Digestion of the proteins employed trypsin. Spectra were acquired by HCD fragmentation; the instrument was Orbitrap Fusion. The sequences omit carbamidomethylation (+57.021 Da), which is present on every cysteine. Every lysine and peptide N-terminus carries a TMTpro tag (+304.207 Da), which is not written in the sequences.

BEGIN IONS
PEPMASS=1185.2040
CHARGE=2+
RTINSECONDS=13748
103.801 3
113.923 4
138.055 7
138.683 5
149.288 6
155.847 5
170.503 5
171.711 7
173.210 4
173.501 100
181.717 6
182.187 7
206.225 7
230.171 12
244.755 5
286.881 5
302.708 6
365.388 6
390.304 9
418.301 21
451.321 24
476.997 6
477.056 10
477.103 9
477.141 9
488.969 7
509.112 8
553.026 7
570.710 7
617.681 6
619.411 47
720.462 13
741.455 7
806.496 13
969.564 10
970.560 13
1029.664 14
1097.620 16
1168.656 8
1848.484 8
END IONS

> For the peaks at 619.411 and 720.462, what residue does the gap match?
With a residue mass of 101.048, threonine (T) matches the gap of 101.051.

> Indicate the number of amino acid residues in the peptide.
It has 17 residues.

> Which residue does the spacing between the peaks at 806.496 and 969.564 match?
Spacing 163.068 -> tyrosine (Y), residue mass 163.063.

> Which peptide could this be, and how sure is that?
ISSTLYQATAPVLTPAK, firm

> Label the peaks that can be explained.
390.304 = a1+ | 418.301 = b1+ | 451.321 = y1+ | 619.411 = y3+ | 720.462 = y4+ | 806.496 = b5+ | 969.564 = b6+ | 1029.664 = y7+ | 1097.620 = b7+ | 1168.656 = b8+

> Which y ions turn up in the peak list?
y1, y3, y4 and y7.

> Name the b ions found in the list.
b1, b5, b6, b7 and b8.

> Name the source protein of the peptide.
Dolichyl-diphosphooligosaccharide--protein glycosyltransferase subunit KCP2 (Krtcap2, Q5RL79), residues 111 to 127.

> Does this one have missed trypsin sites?
No missed cleavages.